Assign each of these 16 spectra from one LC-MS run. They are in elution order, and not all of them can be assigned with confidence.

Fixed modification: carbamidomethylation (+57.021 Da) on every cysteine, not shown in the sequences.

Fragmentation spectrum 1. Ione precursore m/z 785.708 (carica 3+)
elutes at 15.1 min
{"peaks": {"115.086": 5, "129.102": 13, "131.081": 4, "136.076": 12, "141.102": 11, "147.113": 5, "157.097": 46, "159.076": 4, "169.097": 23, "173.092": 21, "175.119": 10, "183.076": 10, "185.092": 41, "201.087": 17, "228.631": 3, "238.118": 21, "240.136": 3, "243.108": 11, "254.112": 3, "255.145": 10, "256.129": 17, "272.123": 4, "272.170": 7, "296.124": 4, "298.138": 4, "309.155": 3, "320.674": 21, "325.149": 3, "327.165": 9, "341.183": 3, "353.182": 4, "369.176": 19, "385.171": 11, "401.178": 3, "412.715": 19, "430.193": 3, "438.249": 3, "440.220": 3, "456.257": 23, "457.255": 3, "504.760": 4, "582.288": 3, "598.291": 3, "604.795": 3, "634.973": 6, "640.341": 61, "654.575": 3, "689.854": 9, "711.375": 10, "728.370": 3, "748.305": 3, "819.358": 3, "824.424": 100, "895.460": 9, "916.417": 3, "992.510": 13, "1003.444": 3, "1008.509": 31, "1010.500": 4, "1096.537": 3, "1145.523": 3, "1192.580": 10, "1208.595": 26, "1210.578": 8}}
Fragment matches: -
What it could be: unassigned

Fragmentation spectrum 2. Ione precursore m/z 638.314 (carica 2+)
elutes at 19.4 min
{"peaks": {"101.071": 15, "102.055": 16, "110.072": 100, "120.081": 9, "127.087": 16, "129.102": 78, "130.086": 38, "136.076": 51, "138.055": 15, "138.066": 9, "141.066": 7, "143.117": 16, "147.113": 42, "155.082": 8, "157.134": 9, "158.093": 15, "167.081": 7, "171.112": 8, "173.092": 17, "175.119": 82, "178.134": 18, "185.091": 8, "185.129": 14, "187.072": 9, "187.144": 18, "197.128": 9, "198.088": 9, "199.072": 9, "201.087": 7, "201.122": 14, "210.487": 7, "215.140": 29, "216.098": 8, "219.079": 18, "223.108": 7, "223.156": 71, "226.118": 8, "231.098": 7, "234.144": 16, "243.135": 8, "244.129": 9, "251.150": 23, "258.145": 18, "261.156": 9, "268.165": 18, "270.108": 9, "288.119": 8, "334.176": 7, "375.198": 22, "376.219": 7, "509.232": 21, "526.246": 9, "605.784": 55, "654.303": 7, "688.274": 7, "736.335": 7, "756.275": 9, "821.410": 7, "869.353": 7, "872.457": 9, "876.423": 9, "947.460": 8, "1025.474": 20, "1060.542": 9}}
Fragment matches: imm. H 110.072 | y1-H2O+ 129.102 | a2+ 223.156 | imm. Y 136.076 | y1+ 147.113 | y1-NH3+ 130.086 | b2+ 251.150 | y6-H2O++ 375.198 | b4+ 509.232 | y8+ 1025.474 | y2-H2O+ 258.145 | imm. E 102.055 | imm. Q 101.071 | y4+ 526.246 | y5+ 654.303
What it could be:
#1 HIEELQSYEK (favoured, 80%)

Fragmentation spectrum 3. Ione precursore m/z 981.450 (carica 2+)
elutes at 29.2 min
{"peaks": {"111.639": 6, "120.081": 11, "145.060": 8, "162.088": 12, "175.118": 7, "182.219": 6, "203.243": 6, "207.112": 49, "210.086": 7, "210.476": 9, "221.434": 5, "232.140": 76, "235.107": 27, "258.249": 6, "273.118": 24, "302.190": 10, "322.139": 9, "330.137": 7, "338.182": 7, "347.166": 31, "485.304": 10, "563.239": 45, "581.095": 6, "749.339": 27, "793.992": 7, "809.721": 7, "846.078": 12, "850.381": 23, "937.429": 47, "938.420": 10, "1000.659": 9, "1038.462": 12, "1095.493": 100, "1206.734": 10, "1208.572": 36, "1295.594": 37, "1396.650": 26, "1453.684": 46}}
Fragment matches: -
What it could be: none found
Part of the spectrum fits: SFSGQGTSLGTSTSVSEDGR, charge 2, m/z 980.45; its peaks: y1+ 175.118 | y2+ 232.140 | b2+ 235.107 | b3+ 322.139 | y3+ 347.166 | y5+ 563.239 | y7+ 749.339 | y9+ 937.429 | y11+ 1095.493 | y12+ 1208.572 | y14+ 1396.650 | y15+ 1453.684

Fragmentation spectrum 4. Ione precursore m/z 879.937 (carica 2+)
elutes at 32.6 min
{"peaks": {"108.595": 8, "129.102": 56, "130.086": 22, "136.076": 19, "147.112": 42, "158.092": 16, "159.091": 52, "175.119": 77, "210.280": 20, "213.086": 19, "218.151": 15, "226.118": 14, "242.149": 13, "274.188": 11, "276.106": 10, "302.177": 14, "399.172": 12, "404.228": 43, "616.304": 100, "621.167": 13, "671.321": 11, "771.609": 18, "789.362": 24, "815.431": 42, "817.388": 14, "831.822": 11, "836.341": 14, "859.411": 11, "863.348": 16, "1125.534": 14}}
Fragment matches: y5+ 616.304 | y1-H2O+ 129.102 | imm. W 159.091 | y3+ 404.228 | y1+ 147.112 | y1-NH3+ 130.086 | y2+ 218.151 | b11-H2O+ 1125.534
What it could be:
#1 KSEQLQADATAPDWAK (probable, 85%)
Mods: none; Order not fixed by the main ion series: K1-A11, P12-D13

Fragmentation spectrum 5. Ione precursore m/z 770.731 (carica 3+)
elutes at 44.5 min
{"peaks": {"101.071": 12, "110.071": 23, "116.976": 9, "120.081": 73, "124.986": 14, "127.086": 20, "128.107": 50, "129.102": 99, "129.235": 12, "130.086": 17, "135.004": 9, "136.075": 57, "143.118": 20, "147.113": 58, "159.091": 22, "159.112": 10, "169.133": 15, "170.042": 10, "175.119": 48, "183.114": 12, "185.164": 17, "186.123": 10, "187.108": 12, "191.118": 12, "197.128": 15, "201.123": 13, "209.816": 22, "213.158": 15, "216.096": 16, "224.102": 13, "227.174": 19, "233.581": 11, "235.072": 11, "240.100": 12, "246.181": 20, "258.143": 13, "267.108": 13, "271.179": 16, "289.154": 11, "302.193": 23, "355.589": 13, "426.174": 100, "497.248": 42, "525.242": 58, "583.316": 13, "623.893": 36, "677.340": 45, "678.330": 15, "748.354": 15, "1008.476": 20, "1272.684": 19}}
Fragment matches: -
What it could be: unassigned

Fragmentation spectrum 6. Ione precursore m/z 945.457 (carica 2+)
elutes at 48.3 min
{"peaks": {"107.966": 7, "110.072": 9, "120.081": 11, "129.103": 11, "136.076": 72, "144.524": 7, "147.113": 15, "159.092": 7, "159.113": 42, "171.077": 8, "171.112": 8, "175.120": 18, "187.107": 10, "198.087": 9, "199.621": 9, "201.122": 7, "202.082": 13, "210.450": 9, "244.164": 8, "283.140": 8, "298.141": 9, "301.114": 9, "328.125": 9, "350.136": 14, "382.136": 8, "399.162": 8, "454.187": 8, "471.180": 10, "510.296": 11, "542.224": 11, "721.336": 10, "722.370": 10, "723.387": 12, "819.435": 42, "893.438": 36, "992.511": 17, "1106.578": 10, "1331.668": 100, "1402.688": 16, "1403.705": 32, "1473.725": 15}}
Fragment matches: y12+ 1331.668 | y7+ 819.435 | y1+ 175.120 | y13+ 1402.688 | y14+ 1473.725 | b2+ 202.082 | imm. F 120.081 | b7-NH3+ 542.224 | b6-NH3+ 471.180 | y6+ 722.370 | b4-H2O+ 328.125 | internal APE 298.141 | b5-H2O+ 399.162
What it could be:
#1 NSGSAAAPENATPTGELFR (probable, 90%)
Mods: none; Order not fixed by the main ion series: N1-S2, G3-A5, P8-T12, T14-F18

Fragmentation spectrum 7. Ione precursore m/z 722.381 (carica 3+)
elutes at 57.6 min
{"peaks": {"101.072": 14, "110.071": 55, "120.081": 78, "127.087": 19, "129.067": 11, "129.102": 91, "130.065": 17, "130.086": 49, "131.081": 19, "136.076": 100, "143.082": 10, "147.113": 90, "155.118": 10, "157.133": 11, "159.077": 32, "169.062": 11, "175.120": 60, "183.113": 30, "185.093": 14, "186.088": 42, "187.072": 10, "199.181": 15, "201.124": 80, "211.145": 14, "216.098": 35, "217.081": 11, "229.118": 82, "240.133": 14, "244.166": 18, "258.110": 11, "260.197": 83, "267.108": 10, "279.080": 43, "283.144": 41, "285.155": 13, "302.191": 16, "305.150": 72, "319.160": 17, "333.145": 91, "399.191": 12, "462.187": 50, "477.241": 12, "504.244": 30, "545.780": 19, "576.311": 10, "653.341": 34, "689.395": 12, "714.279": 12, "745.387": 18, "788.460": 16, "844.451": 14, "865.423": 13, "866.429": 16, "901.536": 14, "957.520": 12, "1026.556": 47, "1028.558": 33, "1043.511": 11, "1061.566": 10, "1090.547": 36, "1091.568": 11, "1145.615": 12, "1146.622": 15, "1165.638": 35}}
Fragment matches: y1-H2O+ 129.102 | y1+ 147.113 | b2+ 229.118 | a2+ 201.124 | imm. H 110.071 | y1-NH3+ 130.086 | y11+ 1165.638 | internal TGG 216.098 | y10+ 1028.558 | y5+ 504.244 | y7+ 745.387 | y3+ 319.160 | y8+ 844.451 | imm. Q 101.072 | y9+ 957.520
What it could be:
#1 LDVTTGGQEVHAIVLQGQGDK (probable, 90%)
Mods: none; Order not fixed by the main ion series: L1-D2, V3-V10, L15-Q16, G17-Q18, G19-D20

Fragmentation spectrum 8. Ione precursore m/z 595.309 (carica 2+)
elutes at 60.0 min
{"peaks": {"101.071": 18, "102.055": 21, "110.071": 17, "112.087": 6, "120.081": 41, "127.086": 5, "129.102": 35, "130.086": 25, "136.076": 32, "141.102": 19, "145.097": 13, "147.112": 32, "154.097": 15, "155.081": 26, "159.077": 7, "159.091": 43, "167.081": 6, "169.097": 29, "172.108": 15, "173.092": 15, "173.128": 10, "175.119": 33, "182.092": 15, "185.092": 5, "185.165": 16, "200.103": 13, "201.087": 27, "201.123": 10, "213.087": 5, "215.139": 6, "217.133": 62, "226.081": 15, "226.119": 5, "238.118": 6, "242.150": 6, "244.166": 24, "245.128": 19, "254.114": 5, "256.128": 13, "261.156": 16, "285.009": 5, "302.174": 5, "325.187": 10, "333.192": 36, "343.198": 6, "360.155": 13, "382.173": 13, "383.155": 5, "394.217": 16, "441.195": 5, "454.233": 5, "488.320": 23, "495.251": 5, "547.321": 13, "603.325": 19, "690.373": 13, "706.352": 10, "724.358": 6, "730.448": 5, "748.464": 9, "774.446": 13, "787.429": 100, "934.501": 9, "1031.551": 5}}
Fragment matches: y7+ 787.429 | imm. F 120.081 | y1+ 175.119 | y4+ 488.320 | y7++ 394.217 | y6+ 690.373 | b3+ 256.128 | y8+ 934.501 | b2+ 159.077 | imm. R-NH3 112.087 | b3-H2O+ 238.118 | y5++ 302.174 | y9+ 1031.551
What it could be:
#1 ASPFPSDSILR (probable, 85%)
Mods: none; Order not fixed by the main ion series: A1-S2, S8-L10

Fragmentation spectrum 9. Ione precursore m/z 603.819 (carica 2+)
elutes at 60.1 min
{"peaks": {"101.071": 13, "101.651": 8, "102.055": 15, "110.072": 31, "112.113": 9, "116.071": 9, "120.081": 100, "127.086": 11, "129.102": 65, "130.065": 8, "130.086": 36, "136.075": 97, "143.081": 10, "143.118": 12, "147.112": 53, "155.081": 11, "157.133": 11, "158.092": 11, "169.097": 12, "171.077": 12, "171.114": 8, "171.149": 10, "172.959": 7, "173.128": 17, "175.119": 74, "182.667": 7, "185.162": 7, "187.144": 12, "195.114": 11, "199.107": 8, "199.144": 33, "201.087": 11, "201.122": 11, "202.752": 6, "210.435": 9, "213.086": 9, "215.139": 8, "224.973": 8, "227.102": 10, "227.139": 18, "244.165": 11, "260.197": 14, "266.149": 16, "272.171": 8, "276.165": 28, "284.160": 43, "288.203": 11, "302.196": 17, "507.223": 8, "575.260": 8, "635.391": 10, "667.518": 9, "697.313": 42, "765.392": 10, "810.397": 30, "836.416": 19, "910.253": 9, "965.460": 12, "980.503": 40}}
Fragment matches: -
What it could be: no peptide assigned

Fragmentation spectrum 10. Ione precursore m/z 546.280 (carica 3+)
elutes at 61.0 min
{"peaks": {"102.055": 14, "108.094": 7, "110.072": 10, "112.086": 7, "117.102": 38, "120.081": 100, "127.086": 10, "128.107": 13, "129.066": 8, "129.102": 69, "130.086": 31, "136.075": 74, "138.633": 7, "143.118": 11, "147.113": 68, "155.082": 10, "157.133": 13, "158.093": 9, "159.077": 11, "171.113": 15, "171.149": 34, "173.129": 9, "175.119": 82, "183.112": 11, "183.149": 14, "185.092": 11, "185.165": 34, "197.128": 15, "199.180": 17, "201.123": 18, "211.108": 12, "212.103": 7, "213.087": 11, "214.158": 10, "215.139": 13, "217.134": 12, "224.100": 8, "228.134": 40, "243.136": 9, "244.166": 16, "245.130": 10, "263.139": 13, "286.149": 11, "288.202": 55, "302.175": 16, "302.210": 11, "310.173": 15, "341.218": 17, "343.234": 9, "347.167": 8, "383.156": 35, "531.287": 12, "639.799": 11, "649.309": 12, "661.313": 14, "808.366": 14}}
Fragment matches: -
What it could be: no reliable match

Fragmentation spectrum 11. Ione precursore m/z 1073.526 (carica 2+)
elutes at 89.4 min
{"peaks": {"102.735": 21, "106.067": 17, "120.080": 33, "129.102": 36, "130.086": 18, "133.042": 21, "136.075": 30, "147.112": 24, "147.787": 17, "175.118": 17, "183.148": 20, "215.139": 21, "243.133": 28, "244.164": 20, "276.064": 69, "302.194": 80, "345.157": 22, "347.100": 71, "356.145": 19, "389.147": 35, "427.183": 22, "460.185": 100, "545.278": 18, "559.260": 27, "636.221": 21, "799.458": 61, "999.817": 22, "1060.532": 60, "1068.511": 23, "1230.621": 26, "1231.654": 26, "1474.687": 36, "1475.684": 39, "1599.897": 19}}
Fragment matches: b4+ 460.185 | internal ACD 347.100 | y7+ 799.458 | y9+ 1060.532 | y13+ isotope 1475.684 | y1-H2O+ 129.102 | y13+ 1474.687 | internal CDL 389.147 | y11+ 1230.621 | y1+ 147.112 | b10-H2O+ 1068.511 | b3+ 345.157 | internal PEEA 427.183 | imm. C(cam) 133.042 | internal PEE 356.145 | y1-NH3+ 130.086
What it could be:
#1 IACDLVDEGICTPEEALLK (probable, 90%)
Mods: only the fixed ones; Order not fixed by the main ion series: I1-C3, L5-V6, D7-E8, G9-I10, C11-T12, P13-L18

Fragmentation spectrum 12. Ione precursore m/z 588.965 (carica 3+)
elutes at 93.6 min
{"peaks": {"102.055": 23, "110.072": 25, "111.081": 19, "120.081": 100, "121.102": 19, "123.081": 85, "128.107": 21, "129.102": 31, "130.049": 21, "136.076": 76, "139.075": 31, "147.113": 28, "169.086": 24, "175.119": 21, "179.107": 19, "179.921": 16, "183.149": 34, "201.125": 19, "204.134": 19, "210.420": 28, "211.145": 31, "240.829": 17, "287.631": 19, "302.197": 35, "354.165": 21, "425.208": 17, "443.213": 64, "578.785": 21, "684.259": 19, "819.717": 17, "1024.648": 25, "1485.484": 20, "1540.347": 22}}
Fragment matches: -
What it could be: no confident match

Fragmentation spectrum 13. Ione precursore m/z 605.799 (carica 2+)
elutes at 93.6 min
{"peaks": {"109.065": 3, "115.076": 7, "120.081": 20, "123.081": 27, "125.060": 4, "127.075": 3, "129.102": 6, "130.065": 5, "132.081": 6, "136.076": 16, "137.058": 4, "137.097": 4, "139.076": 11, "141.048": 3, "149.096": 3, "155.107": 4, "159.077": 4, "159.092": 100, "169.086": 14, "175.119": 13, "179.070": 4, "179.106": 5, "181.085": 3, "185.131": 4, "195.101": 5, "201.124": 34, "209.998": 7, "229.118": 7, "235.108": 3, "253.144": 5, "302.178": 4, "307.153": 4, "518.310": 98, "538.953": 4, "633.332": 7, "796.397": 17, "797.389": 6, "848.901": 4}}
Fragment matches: imm. W 159.092 | y4+ 518.310 | a2+ 201.124 | imm. F 120.081 | y6+ 796.397 | imm. Y 136.076 | y1+ 175.119 | y5+ 633.332 | b2+ 229.118
What it could be:
#1 DLWYDPVFR (probable, 85%)
Mods: none; Order not fixed by the main ion series: D1-L2, P6-F8

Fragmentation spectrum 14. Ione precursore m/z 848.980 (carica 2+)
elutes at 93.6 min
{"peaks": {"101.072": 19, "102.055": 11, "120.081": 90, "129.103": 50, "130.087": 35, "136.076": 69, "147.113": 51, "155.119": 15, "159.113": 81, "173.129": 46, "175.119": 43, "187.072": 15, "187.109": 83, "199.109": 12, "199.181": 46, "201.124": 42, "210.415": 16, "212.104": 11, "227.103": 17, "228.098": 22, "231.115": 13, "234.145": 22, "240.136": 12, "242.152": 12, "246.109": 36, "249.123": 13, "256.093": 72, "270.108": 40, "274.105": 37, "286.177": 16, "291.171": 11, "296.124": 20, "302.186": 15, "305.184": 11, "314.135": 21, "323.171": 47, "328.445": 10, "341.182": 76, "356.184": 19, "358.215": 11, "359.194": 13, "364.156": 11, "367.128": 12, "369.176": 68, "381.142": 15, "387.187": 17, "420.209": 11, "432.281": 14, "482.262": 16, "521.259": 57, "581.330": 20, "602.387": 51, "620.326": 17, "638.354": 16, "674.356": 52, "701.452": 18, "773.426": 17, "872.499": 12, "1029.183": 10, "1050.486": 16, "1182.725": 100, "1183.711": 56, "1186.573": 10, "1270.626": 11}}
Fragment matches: y12+ 1182.725 | b3-H2O+ 256.093 | b4-H2O+ 369.176 | y6+ 602.387 | y1+ 147.113 | y1-H2O+ 129.103 | internal PGD 270.108 | b3+ 274.105 | a3+ 246.109 | y1-NH3+ 130.087 | internal PGDVLV 581.330 | imm. Q 101.072 | y7+ 701.452 | b4+ 387.187 | internal ITA 286.177 | internal PGDVL 482.262 | b2+ 187.072 | y4+ 432.281 | a4+ 359.194 | a1+ 102.055
What it could be:
#1 EGSIQPGDVLVGITAIK (secure, 98%)
Mods: none; Order not fixed by the main ion series: E1-G2, P6-L10, G12-I13, T14-I16

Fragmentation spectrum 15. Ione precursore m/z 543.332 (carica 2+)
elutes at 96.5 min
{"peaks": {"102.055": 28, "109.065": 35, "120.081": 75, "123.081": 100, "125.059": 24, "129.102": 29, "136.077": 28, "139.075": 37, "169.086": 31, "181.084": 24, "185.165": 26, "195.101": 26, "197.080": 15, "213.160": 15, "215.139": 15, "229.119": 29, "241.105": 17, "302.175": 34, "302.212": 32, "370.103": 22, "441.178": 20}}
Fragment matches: -
What it could be: no peptide assigned

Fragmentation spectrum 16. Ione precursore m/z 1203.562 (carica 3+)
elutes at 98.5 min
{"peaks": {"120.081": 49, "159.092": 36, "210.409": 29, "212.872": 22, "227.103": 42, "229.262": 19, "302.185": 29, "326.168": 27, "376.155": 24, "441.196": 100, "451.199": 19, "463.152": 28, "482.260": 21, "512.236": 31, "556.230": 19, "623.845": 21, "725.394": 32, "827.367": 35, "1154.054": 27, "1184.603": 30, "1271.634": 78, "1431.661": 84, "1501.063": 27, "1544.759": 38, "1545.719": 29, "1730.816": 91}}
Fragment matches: internal DPEV 441.196 | y14+ 1730.816 | y12+ 1431.661 | y11+ 1271.634 | imm. F 120.081 | internal PE 227.103 | y13+ 1544.759 | imm. W 159.092 | y6+ 725.394 | internal PEVDA 512.236 | y10+ 1184.603 | internal PEV 326.168 | internal M(ox)EV 376.155
What it could be:
#1 FTEDAM(ox)EVITDPEVDAVWICSPSQFHAEQIK (uncertain, 60%)

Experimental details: organism=Phaeodactylum tricornutum. Sample conditions: strain: Pt1 CCMP2561; material: cells; time: 7 days. Cleavage enzyme: trypsin. Acquisition details: instrument Q Exactive HF, fragmentation HCD.